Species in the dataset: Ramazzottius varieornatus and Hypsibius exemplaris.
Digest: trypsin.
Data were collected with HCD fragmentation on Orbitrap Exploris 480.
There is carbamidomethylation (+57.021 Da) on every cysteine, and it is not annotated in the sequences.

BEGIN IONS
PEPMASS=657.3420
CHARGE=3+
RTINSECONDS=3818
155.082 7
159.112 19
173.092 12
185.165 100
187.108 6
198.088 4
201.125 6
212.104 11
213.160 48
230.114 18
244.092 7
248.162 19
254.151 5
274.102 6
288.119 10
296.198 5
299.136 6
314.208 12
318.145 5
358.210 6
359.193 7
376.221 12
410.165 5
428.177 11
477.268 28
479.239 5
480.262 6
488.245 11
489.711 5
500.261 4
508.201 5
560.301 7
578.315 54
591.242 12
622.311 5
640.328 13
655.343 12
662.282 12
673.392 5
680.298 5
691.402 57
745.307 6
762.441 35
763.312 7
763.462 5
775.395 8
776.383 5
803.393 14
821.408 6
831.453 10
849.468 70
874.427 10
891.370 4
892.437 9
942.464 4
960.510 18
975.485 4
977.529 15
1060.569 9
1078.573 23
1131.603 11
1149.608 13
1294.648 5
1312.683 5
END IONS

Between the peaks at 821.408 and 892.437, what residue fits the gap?
The separation is 71.029, consistent with alanine (A) at residue mass 71.037.

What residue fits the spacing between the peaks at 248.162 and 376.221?
That is a gap of 128.059, so it matches glutamine (Q) (residue mass 128.059).

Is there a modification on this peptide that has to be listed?
Modifications to report: none.

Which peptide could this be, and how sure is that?
LVTADGTYATQSALTTQTK
Certainty: confident, 99%

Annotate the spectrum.
  155.082 int TA-18
  173.092 int TA
  185.165 a2
  201.125 int VT
  212.104 int TQ-18
  213.160 b2
  230.114 int TQ
  244.092 int ADG
  248.162 y2
  274.102 int DGT
  288.119 int TAD
  296.198 b3-18
  314.208 b3
  358.210 y3-18
  359.193 y3-17
  376.221 y3
  477.268 y4
  480.262 y9-18^2
  560.301 y5-18
  578.315 y5
  640.328 b7-18
  673.392 y6-18
  691.402 y6
  762.441 y7
  803.393 b8-18
  821.408 b8
  831.453 y8-18
  849.468 y8
  874.427 b9-18
  892.437 b9
  960.510 y9-17
  975.485 b10-18
  977.529 y9
  1060.569 y10-18
  1078.573 y10
  1131.603 y11-18
  1149.608 y11
  1294.648 y12-18
  1312.683 y12